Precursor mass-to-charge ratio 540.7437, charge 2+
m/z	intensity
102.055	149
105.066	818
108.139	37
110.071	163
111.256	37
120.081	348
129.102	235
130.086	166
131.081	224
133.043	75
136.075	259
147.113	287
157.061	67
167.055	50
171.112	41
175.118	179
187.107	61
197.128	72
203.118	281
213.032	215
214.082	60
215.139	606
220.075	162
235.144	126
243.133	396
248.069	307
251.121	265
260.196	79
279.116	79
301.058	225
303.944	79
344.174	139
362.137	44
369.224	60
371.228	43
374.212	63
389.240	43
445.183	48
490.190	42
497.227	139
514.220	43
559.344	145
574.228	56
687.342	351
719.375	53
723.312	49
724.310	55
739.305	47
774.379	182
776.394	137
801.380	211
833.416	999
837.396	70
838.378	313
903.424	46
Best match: SC[Carbamidomethyl]GGC[Carbamidomethyl]GLEIK
Estimated confidence: 0.99
PTMs: carbamidomethylation on C2 and carbamidomethylation on C5
Molecular formula: C42H73N13O16S2
Calculated monoisotopic mass: 1079.4740 Da
Explained intensity: 32%
Bonds covered: 8 of 9
Protein: Actin-binding LIM protein 2 (Ablim2, Q8BL65)
Neutral mass: 1079.473 Da
Stretches of unproven order: G6-L7
Peak labels: 147.113 y1+; 260.196 y2+; 389.240 y3+; 559.344 y5+; 719.375 y6+; 776.394 y7+; 833.416 y8+; 497.227 y9++; 248.069 b2+; 129.102 y1-H2O+; 130.086 y1-NH3+; 371.228 y3-H2O+; 220.075 a2+; 102.055 imm. E; 133.043 imm. C(cam)

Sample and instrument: Sample species: Mus musculus. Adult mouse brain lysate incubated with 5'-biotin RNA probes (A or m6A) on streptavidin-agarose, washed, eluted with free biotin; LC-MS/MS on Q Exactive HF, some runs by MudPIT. Sample conditions: material: brain lysate; extract: RNA pulldown eluate (biotin elution). The protease used was trypsin. Acquisition instrument: Q Exactive HF.